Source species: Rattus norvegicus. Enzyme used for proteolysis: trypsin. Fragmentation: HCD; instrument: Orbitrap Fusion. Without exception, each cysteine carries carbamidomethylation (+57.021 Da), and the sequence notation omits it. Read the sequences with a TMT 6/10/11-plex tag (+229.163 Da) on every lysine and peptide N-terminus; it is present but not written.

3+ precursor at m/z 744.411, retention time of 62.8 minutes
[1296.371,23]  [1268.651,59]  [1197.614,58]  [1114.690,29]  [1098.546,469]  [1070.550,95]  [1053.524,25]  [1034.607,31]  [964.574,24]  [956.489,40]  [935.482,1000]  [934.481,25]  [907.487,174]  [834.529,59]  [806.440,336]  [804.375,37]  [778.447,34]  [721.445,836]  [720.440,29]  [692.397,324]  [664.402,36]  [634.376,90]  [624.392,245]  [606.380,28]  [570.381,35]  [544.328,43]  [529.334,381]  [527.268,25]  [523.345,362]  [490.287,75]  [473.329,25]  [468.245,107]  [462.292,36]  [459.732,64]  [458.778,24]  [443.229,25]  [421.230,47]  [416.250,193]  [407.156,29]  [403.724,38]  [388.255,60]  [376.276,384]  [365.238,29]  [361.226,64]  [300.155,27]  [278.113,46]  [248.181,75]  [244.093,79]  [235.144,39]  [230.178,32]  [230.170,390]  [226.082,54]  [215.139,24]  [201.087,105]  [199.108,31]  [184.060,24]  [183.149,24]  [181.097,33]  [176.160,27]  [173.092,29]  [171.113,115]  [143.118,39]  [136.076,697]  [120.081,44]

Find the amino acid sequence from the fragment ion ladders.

The precursor ion (m/z 744.411, charge 3+) has a neutral mass of 2230.211 Da.

y series, read from the C-terminus, starting from water plus a proton (19.018):
y1 376.276: +357.258 = K(+229.16)
y2 523.345: +147.069 = F
y3 624.392: +101.047 = T
y4 721.445: +97.053 = P
y5 834.529: +113.084 = L/I
y7 1034.607: +200.078 = possibly A + E (order not shown)
From the final y ion to the full peptide (MH+): 1196.61 = residues left unassigned

b ladder (N-terminus first), start = proton (1.007):
b1 416.250: +415.243 = W with the terminal +229.16
b2 529.334: +113.084 = L/I
b3 692.397: +163.063 = Y
b4 806.440: +114.043 = N
b5 935.482: +129.042 = E
b6 1098.546: +163.064 = Y
b7 1197.614: +99.068 = V
b8 1268.651: +71.037 = A

Between the cleavages of b 1268.651 and y 834.529, by the precursor mass: 129.05 = E

The matched peptide is WLYNEYVAELPTFK, calculated mass 2230.208 Da. These steps cannot tell L from I.

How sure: firm
Explained peaks:
- immonium F, 120.081
- immonium Y, 136.076
- internal VA-28, 143.118
- internal VA, 171.113
- internal AE-28, 173.092
- internal PT-18, 181.097
- internal PT, 199.108
- internal AE, 201.087
- internal NE-18, 226.082
- cleaved tag, 230.170
- internal NE, 244.093
- internal YN, 278.113
- internal VAE, 300.155
- y4(2+), 361.226
- y1, 376.276
- a1, 388.255
- internal YNE, 407.156
- b1, 416.250
- y2, 523.345
- b2, 529.334
- y3-18, 606.380
- y3, 624.392
- a3, 664.402
- b3, 692.397
- y4, 721.445
- a4, 778.447
- b4, 806.440
- y5, 834.529
- a5, 907.487
- b5, 935.482
- y7, 1034.607
- a6, 1070.550
- b6, 1098.546
- b7, 1197.614
- b8, 1268.651